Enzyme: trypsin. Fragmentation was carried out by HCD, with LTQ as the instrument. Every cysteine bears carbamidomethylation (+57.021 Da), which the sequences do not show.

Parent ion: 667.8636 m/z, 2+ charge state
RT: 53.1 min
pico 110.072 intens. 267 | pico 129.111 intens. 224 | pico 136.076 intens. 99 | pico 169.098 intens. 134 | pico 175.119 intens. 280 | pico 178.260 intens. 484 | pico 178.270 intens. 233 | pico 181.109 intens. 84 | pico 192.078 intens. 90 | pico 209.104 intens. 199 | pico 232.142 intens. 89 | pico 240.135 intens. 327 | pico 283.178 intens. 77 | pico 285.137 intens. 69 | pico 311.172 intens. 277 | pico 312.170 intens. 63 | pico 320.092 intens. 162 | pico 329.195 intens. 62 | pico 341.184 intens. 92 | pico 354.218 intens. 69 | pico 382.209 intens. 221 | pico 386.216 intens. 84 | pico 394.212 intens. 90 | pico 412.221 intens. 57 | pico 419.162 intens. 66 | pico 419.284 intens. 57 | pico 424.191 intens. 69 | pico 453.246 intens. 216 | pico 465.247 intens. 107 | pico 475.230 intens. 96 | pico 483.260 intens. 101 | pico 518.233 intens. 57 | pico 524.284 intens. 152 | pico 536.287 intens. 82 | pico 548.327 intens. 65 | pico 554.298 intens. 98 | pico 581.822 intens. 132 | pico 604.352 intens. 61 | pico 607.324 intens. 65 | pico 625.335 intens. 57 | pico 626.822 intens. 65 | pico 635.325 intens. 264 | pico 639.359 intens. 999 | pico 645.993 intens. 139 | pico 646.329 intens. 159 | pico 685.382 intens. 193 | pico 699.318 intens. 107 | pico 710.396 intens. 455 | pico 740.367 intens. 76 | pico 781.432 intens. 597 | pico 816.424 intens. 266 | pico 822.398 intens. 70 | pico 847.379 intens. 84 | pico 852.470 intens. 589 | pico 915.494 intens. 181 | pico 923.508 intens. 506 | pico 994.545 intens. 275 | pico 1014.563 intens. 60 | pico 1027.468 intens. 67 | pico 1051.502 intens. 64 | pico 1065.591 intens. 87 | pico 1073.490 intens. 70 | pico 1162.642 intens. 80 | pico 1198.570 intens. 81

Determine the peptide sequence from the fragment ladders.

Since the precursor at m/z 667.8636 has charge 2+, its neutral mass is 1333.713 Da.

Reading from the C-terminal end, the y series starts at water plus a proton (19.018):
y1 175.119: +156.101 = R
y2 232.142: +57.023 = G
y3 329.195: +97.053 = P
y ion 639.359: +310.164 = a gap, not read here
y ion 710.396: +71.037 = A
y ion 781.432: +71.036 = A
y ion 852.470: +71.038 = A
y ion 923.508: +71.038 = A
y ion 994.545: +71.037 = A
y ion 1065.591: +71.046 = A
y ion 1162.642: +97.051 = P
From the last y ion up to MH+: 172.08 = possibly A + T (order not shown)

From a start of one proton (1.007), the b ions read from the N-terminal end:
b ion 341.184: +340.177 = a gap, not read here
b ion 412.221: +71.037 = A
b ion 483.260: +71.039 = A
b ion 554.298: +71.038 = A
b ion 625.335: +71.037 = A

These singly charged ions give only part of the sequence: (172.08 Da)PAAAAAA(310.164 Da)PGR.

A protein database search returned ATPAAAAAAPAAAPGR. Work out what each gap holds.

AT accounts for the 172.08 gap (calc. 172.085).
PAAA accounts for the 310.164 gap (calc. 310.164).
Whole peptide: calculated 1333.710 Da, measured 1333.713.

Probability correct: 99%
Fragment matches:
175.12	y1
232.14	y2
329.20	y3
639.36	y7
710.40	y8
781.43	y9
852.47	y10
923.51	y11
994.55	y12
1065.59	y13
1162.64	y14
581.82	y14(2+)
341.18	b4
412.22	b5
483.26	b6
554.30	b7
625.34	b8
312.17	y3-NH3
394.21	b5-H2O
465.25	b6-H2O
536.29	b7-H2O
607.32	b8-H2O
169.10	int. PA
240.14	int. PAA
311.17	int. PAAA
382.21	int. PAAAA
453.25	int. PAAAAA